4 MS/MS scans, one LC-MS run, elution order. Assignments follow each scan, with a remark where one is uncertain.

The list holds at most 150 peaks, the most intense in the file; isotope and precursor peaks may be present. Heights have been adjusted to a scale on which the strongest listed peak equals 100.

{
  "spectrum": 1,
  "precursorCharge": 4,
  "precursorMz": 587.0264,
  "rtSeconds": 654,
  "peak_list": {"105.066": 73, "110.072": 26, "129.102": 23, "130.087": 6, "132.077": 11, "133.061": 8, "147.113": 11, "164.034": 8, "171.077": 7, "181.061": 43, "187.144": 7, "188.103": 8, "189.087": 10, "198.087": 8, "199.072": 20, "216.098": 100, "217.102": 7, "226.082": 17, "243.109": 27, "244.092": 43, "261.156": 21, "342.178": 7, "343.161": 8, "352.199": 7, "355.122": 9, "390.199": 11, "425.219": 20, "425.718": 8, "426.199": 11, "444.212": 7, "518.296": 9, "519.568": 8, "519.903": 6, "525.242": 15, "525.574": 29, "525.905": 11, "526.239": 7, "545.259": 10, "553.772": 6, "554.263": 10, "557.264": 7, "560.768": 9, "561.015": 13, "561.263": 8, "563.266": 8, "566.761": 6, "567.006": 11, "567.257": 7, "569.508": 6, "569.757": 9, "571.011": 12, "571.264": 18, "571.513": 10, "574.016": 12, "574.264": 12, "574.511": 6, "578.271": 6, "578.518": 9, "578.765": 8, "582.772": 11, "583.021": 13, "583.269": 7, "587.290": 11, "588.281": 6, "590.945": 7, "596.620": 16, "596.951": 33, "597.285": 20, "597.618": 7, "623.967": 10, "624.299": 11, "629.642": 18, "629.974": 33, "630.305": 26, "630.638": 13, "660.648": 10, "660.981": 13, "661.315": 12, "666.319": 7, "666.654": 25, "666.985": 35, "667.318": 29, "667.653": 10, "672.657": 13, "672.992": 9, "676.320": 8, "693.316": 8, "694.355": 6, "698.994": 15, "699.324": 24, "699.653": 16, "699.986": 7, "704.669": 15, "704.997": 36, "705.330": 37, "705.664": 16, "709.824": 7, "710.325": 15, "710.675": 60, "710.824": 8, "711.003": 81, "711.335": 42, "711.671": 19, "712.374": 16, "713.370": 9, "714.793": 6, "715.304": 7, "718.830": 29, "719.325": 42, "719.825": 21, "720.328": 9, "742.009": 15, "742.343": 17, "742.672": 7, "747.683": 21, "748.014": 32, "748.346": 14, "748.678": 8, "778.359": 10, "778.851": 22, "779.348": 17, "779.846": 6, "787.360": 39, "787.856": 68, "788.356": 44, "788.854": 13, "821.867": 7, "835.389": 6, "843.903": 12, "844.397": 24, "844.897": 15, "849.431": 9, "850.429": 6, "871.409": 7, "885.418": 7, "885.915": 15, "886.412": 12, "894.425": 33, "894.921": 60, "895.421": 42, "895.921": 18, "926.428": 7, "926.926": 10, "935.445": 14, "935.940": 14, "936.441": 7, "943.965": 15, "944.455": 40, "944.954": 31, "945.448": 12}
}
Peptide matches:
  SQNQVTIHSQDQ[Deamidated]EHGHKENK: possible
  SQNQVTIHSQ[Deamidated]DQEHGHKENK: unlikely
  SQN[Deamidated]QVTIHSQDQEHGHKENK: unlikely
  SQNQ[Deamidated]VTIHSQDQEHGHKENK: unlikely
Species: Homo sapiens; Precursor neutral mass: 2344.076 Da
Peak annotations (top candidate): imm. H (110.072); y1-18 (129.102); y1-17 (130.087); y1 (147.113); a2 (188.103); b2-18 (198.087); b2-17 (199.072); b2 (216.098); b2 iso1 (217.102); internal QN (243.109); internal QD (244.092); y2 (261.156); internal NQV (342.178); internal TIH (352.199); y3 (390.199); y7^2 (425.219); y7^2 iso1 (425.718); y4 (518.296); y13^3 (525.574); y13^3 iso1 (525.905); y13^3 iso2 (526.239); y9-18^2 (545.259); b10-17^2 (553.772); y9^2 (554.263); b5 (557.264); y14^3 (563.266); precursor-17^4 (582.772); precursor-17^4 iso1 (583.021); precursor-17^4 iso2 (583.269); y15^3 (596.951); y15^3 iso1 (597.285); y15^3 iso2 (597.618); y16^3 (629.974); y16^3 iso1 (630.305); y16^3 iso2 (630.638); y17^3 (672.657); y17^3 iso1 (672.992); y6-18 (694.355); y12-18^2 (710.325); y18^3 (710.675); y12-18^2 iso1 (710.824); y18^3 iso1 (711.003); y18^3 iso2 (711.335); y18^3 iso3 (711.671); y6 (712.374); y12^2 (719.325); y12^2 iso1 (719.825); y12^2 iso2 (720.328); y13-18^2 (778.851); y13-18^2 iso1 (779.348); y13-18^2 iso2 (779.846); y13^2 (787.856); y13^2 iso1 (788.356); y13^2 iso2 (788.854); y14-18^2 (835.389); y14^2 (844.397); y14^2 iso1 (844.897); y7 (849.431); y7 iso1 (850.429); y15-18^2 (885.915); y15-18^2 iso1 (886.412); y15^2 (894.921); y15^2 iso1 (895.421); y15^2 iso2 (895.921); y16-18^2 (935.445); y16-18^2 iso1 (935.940); y16-18^2 iso2 (936.441); y16^2 (944.455); y16^2 iso1 (944.954); y16^2 iso2 (945.448)

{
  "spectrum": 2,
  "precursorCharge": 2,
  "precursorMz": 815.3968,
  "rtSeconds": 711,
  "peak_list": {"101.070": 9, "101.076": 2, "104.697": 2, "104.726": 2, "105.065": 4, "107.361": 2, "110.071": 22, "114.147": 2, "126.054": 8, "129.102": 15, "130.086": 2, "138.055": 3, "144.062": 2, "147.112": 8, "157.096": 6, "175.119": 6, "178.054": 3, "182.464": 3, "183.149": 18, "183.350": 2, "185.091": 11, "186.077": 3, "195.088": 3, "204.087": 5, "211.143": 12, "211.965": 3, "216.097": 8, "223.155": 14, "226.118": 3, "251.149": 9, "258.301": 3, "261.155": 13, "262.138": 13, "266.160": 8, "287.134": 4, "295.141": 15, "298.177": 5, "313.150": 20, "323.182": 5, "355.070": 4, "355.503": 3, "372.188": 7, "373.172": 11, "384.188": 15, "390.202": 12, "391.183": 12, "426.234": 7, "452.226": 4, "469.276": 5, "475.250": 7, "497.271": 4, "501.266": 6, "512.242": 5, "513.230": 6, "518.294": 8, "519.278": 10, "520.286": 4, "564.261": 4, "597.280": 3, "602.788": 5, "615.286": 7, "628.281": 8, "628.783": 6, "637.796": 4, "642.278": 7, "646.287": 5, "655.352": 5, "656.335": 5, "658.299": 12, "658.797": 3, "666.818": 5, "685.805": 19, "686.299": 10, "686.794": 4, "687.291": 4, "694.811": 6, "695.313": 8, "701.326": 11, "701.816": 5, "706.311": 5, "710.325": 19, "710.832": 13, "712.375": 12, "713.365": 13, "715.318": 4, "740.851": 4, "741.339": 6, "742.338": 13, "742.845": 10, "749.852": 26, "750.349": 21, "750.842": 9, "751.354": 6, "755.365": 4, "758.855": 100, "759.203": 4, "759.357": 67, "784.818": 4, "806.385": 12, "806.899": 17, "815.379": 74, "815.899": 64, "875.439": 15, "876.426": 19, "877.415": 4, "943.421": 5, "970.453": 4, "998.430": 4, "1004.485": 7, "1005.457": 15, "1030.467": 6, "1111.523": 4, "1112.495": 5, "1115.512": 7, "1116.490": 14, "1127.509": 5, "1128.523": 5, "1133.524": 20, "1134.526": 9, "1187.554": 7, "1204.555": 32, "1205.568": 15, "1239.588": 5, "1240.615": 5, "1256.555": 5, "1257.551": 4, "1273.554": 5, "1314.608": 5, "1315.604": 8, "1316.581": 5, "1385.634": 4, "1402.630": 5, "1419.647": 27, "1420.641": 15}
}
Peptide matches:
  IPSQAQ[Deamidated]EYGHKENK: likely
  IPSQAQEYGHKEN[Deamidated]K: unlikely
Species: Homo sapiens; Precursor neutral mass: 1628.779 Da
Peak annotations (top candidate): imm. Q (101.070); imm. H (110.071); y1-18 (129.102); y1-17 (130.086); y1 (147.112); internal PS-28 (157.096); a2 (183.149); internal PS (185.091); internal GH (195.088); b2 (211.143); internal SQ (216.097); y2 (261.155); internal HK (266.160); internal SQA (287.134); internal PSQ-18 (295.141); b3 (298.177); internal PSQ (313.150); internal GHK (323.182); y3-18 (372.188); y3-17 (373.172); internal PSQA (384.188); y3 (390.202); b4 (426.234); internal GHKE (452.226); a5 (469.276); b5 (497.271); y4-17 (501.266); internal PSQAQ[Deamidated] (513.230); y4 (518.294); y10^2 (602.788); y5 (655.352); y11-17^2 (658.299); y11-17^2 iso1 (658.797); y11^2 (666.818); y12-18^2 (701.326); y12-17^2 (701.816); y12^2 (710.325); y12^2 iso1 (710.832); y6 (712.375); b13^2 (742.338); b13^2 iso1 (742.845); y13-18^2 (749.852); y13-18^2 iso1 (750.349); b7 (755.365); y13^2 (758.855); y13^2 iso1 (759.357); precursor-18^2 (806.385); precursor-17^2 (806.899); y7 (875.439); y8 (1004.485); b10 (1112.495); y9-18 (1115.512); y9-17 (1116.490); y9 (1133.524); y9 iso1 (1134.526); y10-17 (1187.554); y10 (1204.555); y10 iso1 (1205.568); b11 (1240.615); y11-18 (1314.608); y11-17 (1315.604); y12-17 (1402.630); y12 (1419.647); y12 iso1 (1420.641)

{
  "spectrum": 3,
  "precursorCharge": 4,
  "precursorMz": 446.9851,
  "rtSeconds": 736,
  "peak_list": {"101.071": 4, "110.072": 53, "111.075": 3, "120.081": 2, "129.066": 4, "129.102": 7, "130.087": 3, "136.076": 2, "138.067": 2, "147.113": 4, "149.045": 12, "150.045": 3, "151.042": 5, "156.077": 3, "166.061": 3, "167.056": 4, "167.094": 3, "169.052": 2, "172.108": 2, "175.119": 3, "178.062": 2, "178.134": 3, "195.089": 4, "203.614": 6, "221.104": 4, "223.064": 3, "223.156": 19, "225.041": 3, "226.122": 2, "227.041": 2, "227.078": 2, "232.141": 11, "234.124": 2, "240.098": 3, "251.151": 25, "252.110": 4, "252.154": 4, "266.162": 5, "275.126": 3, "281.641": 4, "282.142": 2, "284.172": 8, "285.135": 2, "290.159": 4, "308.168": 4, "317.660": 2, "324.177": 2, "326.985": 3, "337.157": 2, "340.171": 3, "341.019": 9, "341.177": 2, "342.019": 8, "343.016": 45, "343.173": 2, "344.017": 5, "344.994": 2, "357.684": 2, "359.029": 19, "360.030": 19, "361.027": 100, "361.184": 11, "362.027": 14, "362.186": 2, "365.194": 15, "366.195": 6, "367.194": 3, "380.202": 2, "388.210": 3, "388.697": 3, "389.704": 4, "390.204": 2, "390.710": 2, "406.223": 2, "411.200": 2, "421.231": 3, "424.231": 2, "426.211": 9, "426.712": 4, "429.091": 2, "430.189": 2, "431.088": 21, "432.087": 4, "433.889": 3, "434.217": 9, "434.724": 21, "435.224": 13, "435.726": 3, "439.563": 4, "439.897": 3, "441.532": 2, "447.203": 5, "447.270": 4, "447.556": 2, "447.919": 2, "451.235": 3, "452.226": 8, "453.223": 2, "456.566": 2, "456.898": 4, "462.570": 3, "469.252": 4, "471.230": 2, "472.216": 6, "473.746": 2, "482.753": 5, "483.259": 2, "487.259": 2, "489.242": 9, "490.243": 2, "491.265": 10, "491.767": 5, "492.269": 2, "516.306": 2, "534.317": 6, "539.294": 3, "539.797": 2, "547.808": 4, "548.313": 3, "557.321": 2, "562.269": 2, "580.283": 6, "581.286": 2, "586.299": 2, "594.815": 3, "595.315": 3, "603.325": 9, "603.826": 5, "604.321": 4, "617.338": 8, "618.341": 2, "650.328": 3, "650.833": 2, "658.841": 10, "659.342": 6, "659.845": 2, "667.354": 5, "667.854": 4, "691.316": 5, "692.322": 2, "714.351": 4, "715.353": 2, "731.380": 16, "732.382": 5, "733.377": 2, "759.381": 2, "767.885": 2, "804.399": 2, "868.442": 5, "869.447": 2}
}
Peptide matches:
  HLGGSQQ[Ammonia-loss]LLHNKQEGR: likely
Precursor neutral mass: 1783.911 Da
Peak annotations: imm. Q (101.071); imm. H (110.072); imm. H iso1 (111.075); y1 (175.119); a2 (223.156); y2 (232.141); internal QQ[Ammonia-loss] (240.098); b2 (251.151); internal HN (252.110); b2 iso1 (252.154); b6-18^2 (281.641); b6-18^2 iso1 (282.142); b3-18 (290.159); b7-18^2 (337.157); y3-18 (343.173); y6-17^2 (357.684); y3 (361.184); y3 iso1 (362.186); b4 (365.194); b4 iso1 (366.195); internal HNK (380.202); a5 (424.231); y7-17^2 (426.211); y7-17^2 iso1 (426.712); b5-18 (434.217); y7^2 (434.724); y7^2 iso1 (435.224); y7^2 iso2 (435.726); b5 (452.226); y4-18 (471.230); y4-17 (472.216); y8-17^2 (482.753); y8-17^2 iso1 (483.259); y4 (489.242); y4 iso1 (490.243); y8^2 (491.265); y8^2 iso1 (491.767); y8^2 iso2 (492.269); y9-17^2 (539.294); y9-17^2 iso1 (539.797); y9^2 (547.808); y9^2 iso1 (548.313); b6-18 (562.269); b6 (580.283); b6 iso1 (581.286); y10-17^2 (594.815); y10-17^2 iso1 (595.315); y10^2 (603.325); y10^2 iso1 (603.826); y5 (617.338); y5 iso1 (618.341); y11-17^2 (658.841); y11-17^2 iso1 (659.342); y11-17^2 iso2 (659.845); y11^2 (667.354); y11^2 iso1 (667.854); b7 (691.316); b7 iso1 (692.322); y6-17 (714.351); y6-17 iso1 (715.353); y6 (731.380); y6 iso1 (732.382); y14-17^2 (759.381); y14^2 (767.885); b8 (804.399); y7 (868.442); y7 iso1 (869.447)

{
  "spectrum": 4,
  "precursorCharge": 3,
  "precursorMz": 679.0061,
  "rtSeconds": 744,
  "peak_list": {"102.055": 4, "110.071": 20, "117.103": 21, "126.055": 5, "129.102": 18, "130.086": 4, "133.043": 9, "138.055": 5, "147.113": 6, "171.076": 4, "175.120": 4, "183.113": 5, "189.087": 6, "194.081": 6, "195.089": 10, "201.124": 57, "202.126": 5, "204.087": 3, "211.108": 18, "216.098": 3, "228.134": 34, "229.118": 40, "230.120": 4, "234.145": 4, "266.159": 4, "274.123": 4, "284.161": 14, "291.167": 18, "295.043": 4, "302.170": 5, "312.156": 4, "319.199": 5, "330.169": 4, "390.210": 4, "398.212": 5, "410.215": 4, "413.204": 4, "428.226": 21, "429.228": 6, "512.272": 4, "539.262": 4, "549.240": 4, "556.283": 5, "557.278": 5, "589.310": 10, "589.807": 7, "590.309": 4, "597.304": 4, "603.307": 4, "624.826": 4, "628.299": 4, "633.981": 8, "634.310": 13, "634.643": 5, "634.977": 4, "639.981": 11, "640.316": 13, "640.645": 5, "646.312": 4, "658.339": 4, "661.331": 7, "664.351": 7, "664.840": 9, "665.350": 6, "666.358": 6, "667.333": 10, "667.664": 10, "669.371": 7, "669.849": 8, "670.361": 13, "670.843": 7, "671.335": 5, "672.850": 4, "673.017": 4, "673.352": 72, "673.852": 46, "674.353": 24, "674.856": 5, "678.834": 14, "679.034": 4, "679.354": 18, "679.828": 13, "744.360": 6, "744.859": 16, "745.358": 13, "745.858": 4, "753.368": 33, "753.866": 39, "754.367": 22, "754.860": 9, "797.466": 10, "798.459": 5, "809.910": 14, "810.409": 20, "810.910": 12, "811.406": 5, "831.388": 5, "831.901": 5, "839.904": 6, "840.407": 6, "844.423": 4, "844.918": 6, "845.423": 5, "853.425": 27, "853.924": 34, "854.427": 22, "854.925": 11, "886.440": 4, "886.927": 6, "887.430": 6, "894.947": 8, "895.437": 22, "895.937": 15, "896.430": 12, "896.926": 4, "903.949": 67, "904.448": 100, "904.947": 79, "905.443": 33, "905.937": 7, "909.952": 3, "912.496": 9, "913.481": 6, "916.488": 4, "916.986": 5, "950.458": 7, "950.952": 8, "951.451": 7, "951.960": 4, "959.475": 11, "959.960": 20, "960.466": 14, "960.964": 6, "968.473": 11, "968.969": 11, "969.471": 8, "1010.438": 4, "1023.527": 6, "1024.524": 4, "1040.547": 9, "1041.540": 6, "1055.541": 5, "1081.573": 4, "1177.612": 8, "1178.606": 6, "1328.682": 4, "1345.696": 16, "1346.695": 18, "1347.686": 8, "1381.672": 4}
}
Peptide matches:
  VQ[Deamidated]TSLC[Carbamidomethyl]PAHQDKLQHGSK: probable
Elemental formula: C85H139N27O29S; Matched intensity: 72%; Species: Homo sapiens; Precursor neutral mass: 2033.996 Da
Peak annotations: imm. H (110.071); y1-18 (129.102); y1-17 (130.086); imm. C(cam) (133.043); y1 (147.113); internal TS-18 (171.076); internal TS (189.087); internal HG (195.089); a2 (201.124); a2 iso1 (202.126); b2-18 (211.108); b2 (229.118); b2 iso1 (230.120); y2 (234.145); internal LC[Carbamidomethyl] (274.123); y3 (291.167); a3 (302.170); b3-18 (312.156); b3 (330.169); y4-18 (410.215); y4 (428.226); y4 iso1 (429.228); b5-18 (512.272); y5-17 (539.262); internal PAHQD (549.240); y5 (556.283); y10^2 (589.310); y10^2 iso1 (589.807); y10^2 iso2 (590.309); y11^2 (624.826); y12-18^2 (664.351); y12-17^2 (664.840); y6 (669.371); y12^2 (673.352); y12^2 iso1 (673.852); y12^2 iso2 (674.353); y12^2 iso3 (674.856); y13-18^2 (744.360); y13-17^2 (744.859); y13-17^2 iso1 (745.358); y13-17^2 iso2 (745.858); y13^2 (753.368); y13^2 iso1 (753.866); y13^2 iso2 (754.367); y7 (797.466); y14^2 (809.910); y14^2 iso1 (810.409); y14^2 iso2 (810.910); y14^2 iso3 (811.406); y15-18^2 (844.423); y15-17^2 (844.918); y15-17^2 iso1 (845.423); y15^2 (853.425); y15^2 iso1 (853.924); y15^2 iso2 (854.427); y15^2 iso3 (854.925); y16-18^2 (894.947); y16-17^2 (895.437); y16-17^2 iso1 (895.937); y16^2 (903.949); y16^2 iso1 (904.448); y16^2 iso2 (904.947); y16^2 iso3 (905.443); y8 (912.496); y17-18^2 (959.475); y17-17^2 (959.960); y17-17^2 iso1 (960.466); y17-17^2 iso2 (960.964); y17^2 (968.473); y17^2 iso1 (968.969); y17^2 iso2 (969.471); y9-17 (1023.527); y9-17 iso1 (1024.524); y9 (1040.547); y10 (1177.612); y10 iso1 (1178.606); y12-17 (1328.682); y12 (1345.696); y12 iso1 (1346.695)

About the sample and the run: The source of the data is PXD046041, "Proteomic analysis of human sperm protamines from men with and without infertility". This one is from Homo sapiens. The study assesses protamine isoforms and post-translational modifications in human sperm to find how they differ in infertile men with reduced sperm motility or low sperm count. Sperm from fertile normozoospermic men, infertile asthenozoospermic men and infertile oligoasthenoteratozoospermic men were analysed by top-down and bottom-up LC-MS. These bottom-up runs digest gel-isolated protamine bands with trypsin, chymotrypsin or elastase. Sample details: material: sperm; extract: acid-extracted protamines, gel bands of protamine 1 and 2. The enzyme used for digestion was trypsin. Instrument: Orbitrap Fusion Lumos.